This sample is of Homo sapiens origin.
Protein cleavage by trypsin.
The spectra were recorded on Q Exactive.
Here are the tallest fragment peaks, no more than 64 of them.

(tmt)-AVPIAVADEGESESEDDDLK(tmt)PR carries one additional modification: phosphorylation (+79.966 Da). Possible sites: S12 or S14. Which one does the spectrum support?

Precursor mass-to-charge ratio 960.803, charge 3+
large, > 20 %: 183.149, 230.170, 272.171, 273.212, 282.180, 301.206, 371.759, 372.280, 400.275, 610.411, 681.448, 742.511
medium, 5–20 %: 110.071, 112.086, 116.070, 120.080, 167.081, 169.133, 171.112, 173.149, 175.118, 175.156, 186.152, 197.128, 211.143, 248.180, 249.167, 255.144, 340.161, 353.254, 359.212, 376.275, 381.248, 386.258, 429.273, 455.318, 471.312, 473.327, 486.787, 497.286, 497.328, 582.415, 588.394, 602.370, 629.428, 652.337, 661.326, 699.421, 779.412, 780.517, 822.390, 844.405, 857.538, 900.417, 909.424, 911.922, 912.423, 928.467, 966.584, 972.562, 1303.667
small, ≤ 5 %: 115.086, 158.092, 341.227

A modification at S12 accounts for y9^2 at 652.337 and y9 at 1303.667, whereas one at S14 does not. The site turns out to be S12: (tmt)-AVPIAVADEGES(ph)ESEDDDLK(tmt)PR.

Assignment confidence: 98%
Assigned peaks:
| m/z | ion |
|---|---|
| 175.118 | y1 |
| 272.171 | y2 |
| 629.428 | y3 |
| 742.511 | y4 |
| 371.759 | y4^2 |
| 857.538 | y5 |
| 429.273 | y5^2 |
| 972.562 | y6 |
| 486.787 | y6^2 |
| 1303.667 | y9 |
| 652.337 | y9^2 |
| 301.206 | b1 |
| 400.275 | b2 |
| 497.328 | b3 |
| 610.411 | b4 |
| 681.448 | b5 |
| 780.517 | b6 |
| 966.584 | b8 |
| 158.092 | y1-NH3 |
| 255.144 | y2-NH3 |
| 844.405 | y13-H3PO4^2 |
| 273.212 | a1 |
| 372.280 | a2 |
| 582.415 | a4 |
| 169.133 | internal-VP-CO |
| 171.112 | internal-AV |
| 183.149 | internal-PI-CO |
| 197.128 | internal-VP |
| 211.143 | internal-PI |
| 282.180 | internal-PIA |
| 381.248 | internal-VPIA |
| 455.318 | internal-K(tmt)P |
| 112.086 | imm R-NH3 |
| 230.170 | intact tag |